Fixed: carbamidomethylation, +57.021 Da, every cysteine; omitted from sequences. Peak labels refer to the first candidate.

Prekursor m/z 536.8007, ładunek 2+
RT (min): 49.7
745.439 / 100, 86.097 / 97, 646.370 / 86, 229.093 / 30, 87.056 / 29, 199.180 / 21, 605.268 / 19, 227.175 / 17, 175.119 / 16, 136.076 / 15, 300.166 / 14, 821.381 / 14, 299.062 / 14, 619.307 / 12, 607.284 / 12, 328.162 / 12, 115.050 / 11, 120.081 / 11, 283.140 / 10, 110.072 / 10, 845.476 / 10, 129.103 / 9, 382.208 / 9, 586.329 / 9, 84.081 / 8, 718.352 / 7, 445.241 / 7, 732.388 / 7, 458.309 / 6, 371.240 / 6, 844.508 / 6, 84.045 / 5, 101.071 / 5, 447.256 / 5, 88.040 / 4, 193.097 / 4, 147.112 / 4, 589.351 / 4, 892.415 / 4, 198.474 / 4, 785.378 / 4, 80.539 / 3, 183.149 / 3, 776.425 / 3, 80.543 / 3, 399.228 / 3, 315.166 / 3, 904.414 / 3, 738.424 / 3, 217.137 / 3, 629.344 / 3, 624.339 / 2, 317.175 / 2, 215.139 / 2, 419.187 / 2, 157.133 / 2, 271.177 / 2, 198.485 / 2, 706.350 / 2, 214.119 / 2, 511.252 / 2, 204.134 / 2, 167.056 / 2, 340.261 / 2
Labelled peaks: 175.12 (y1 +R); 458.31 (y4 +GLL); 589.35 (y5 +M); 646.37 (y6 +G); 745.44 (y7 +V); 844.51 (y8 +V); 115.05 (b2 +GG); 229.09 (b3 +N); 328.16 (b4 +V); 271.18 (y2-NH3); 629.34 (y6-NH3); 87.06 (a2); 300.17 (a4); 199.18 (int. LL-CO); 214.12 (int. NV); 227.18 (int. LL); 86.10 (L/I immonium)
What it could be:
1) GGNVVGMGLLR (0.99)
Modifications: none
Calculated mass: 1071.5859 Da
Precursor mass error: +0.9 ppm
Cleavages seen: 7 of 10
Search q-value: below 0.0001
Protein match: Putative ribose-phosphate pyrophosphokinase 1,2 (G4VHZ6)
Species: Schistosoma mansoni
Order not shown by the fragments: G8-L10

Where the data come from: The specimen is from Schistosoma mansoni. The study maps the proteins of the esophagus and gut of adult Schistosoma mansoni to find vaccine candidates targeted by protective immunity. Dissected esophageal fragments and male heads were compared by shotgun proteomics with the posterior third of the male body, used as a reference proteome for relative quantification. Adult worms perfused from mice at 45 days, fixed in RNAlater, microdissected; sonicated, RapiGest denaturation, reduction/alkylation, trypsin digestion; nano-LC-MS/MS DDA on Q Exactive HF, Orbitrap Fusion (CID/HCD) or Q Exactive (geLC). Sample conditions: material: esophageal fragment; time: adult, 45 days after mouse infection. enzyme=trypsin.